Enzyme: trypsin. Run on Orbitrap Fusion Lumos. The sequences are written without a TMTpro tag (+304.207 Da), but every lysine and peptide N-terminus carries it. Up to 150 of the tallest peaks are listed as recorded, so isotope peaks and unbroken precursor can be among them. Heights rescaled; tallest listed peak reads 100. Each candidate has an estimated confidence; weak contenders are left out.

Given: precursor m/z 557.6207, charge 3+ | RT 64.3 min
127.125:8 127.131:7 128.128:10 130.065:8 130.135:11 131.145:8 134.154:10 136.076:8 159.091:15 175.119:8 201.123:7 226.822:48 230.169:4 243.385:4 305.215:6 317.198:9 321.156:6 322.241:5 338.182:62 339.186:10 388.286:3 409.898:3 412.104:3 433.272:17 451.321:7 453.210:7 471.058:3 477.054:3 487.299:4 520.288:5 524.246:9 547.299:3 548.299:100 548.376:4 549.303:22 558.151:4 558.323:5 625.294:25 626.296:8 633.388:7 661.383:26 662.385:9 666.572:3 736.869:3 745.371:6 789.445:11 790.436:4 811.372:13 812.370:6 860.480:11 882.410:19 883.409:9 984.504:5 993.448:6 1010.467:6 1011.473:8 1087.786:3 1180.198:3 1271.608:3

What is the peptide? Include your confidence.
QDIQAWTADYR
P(correct): 99%

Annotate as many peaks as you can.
{"127.125": "tag reporter", "127.131": "tag reporter", "128.128": "tag reporter", "130.135": "tag reporter", "131.145": "tag reporter", "134.154": "tag reporter", "136.076": "imm Y", "159.091": "imm W", "175.119": "y1+", "305.215": "intact tag", "321.156": "y2-NH3+", "338.182": "y2+", "339.186": "y2+ iso1", "433.272": "b1+", "453.210": "y3+", "524.246": "y4+", "548.299": "b2+", "549.303": "b2+ iso1", "625.294": "y5+", "626.296": "y5+ iso1", "633.388": "a3+", "661.383": "b3+", "662.385": "b3+ iso1", "789.445": "b4+", "811.372": "y6+", "812.370": "y6+ iso1", "860.480": "b5+", "882.410": "y7+", "883.409": "y7+ iso1", "993.448": "y8-NH3+", "1010.467": "y8+"}